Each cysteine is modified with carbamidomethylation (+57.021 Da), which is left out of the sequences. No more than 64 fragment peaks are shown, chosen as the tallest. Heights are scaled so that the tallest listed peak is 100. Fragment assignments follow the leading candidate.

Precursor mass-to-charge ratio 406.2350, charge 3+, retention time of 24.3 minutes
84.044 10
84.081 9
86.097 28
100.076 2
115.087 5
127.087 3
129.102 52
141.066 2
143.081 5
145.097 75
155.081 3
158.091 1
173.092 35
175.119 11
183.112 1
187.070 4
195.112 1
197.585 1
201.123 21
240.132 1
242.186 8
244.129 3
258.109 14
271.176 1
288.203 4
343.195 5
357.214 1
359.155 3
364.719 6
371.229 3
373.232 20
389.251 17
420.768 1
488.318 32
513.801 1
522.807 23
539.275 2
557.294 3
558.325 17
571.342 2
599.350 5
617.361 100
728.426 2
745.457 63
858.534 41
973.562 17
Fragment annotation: 84.04 imm. E-H2O, 84.08 imm. K-NH3, 86.10 imm. L/I, 115.09 int(AA-CO), 143.08 int(AA), 145.10 a2, 155.08 b2-H2O, 158.09 y1-NH3, 173.09 b2, 175.12 y1, 183.11 int(VT-H2O), 187.07 int(AD), 201.12 int(VT), 242.19 int(IK), 244.13 b3, 258.11 int(AAD), 271.18 y2-NH3, 288.20 y2, 357.21 int(DIK), 359.16 b4, 364.72 y6-NH3++, 371.23 int(IKE), 373.23 y6++, 389.25 y3, 420.77 y7-H2O++, 488.32 y4, 513.80 y9-H2O++, 522.81 y9++, 558.33 y10++, 599.35 y5-H2O, 617.36 y5, 728.43 y6-NH3, 745.46 y6, 858.53 y7, 973.56 y8
Possible sequences:
#1 TAADIKEVTIR (prob. 0.99)
Modifications: none
Molecular formula: C52H93N15O18
Theoretical neutral mass: 1215.6823 Da
Error: +0.7 ppm
Share of listed intensity explained: 89%
Bond coverage: 10 of 10
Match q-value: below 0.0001
Protein match: 2-methylcitrate dehydratase (SMACR_01359, A0A8S8ZW27)
Observed mass: 1215.683 Da

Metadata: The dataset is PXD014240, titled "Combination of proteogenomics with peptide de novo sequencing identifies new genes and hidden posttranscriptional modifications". Sample from Sordaria macrospora. The digesting enzyme was trypsin.